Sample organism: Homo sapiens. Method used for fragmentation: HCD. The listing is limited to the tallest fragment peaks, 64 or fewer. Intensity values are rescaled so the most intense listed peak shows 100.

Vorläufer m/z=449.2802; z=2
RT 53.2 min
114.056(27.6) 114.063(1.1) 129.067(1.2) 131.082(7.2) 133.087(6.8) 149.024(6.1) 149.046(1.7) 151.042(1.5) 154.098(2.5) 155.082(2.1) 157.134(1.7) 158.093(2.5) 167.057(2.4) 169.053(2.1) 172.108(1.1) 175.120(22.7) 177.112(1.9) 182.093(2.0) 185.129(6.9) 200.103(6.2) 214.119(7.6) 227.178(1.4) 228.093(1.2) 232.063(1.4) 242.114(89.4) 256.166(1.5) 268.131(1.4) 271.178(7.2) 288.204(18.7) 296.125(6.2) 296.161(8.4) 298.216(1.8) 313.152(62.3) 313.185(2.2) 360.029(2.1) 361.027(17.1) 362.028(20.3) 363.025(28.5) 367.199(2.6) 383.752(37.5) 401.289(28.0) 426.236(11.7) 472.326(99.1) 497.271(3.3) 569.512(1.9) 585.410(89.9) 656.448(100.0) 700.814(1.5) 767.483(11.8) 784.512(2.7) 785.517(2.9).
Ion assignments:
  656.448 y6
  472.326 y4
  585.410 y5
  242.114 b2
  313.152 b3
  401.289 y3
  114.056 b1
  175.120 y1
  288.204 y2
  767.483 y7-NH3
  426.236 b4
  214.119 a2
  271.178 y2-NH3
  185.129 internal AL
  296.125 b3-NH3
  200.103 internal QA
  497.271 b5
  784.512 y7
  158.093 y1-NH3
  298.216 internal LAL
  157.134 internal AL-CO
  256.166 internal ALA
  227.178 internal LL
  172.108 internal QA-CO
First choice: [Acetyl]-AQALALLR
Posterior probability: 0.99
Mods: acetylation on the N-terminus | Molecular formula: C40H72N12O11 | Monoisotopic mass: 896.5444 Da | Precursor error: +1.7 ppm | Cleavages seen: 7 of 7 | Source protein: 26S proteasome non-ATPase regulatory subunit 5 (PSMD5, Q16401) | Protein positions: 3-10 | Taxon: Homo sapiens | Measured neutral mass: 896.546 Da